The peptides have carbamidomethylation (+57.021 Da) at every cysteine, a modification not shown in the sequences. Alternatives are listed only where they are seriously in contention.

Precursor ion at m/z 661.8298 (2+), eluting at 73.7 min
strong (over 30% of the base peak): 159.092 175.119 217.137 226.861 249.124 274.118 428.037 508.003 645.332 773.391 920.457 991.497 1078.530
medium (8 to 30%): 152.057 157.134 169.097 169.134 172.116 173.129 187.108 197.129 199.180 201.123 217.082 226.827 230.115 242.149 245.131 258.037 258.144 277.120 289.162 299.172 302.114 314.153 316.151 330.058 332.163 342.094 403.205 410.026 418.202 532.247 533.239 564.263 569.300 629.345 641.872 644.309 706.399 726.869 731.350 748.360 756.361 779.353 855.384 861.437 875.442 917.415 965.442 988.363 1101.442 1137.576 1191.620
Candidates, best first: {"MLSAFQLENNR": "firm"}
Modifications: none
Calculated monoisotopic mass: 1321.6449 Da
Mass error: +0.1 ppm
Cleavages seen: 10 of 10
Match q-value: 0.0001
Species: Escherichia coli
Fragment ions: 175.119 -> y1; 217.137 -> a2; 245.131 -> b2; 289.162 -> y2; 314.153 -> b3-H2O; 332.163 -> b3; 403.205 -> b4; 532.247 -> y4; 645.332 -> y5; 756.361 -> y6-NH3; 773.391 -> y6; 920.457 -> b8; 991.497 -> y8; 1078.530 -> y9; 1191.620 -> y10

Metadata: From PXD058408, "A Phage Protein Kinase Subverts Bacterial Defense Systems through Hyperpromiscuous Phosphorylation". Species of origin: Escherichia coli. Experimental condition: material: cells. enzyme=trypsin. The peptide ions were fragmented by HCD.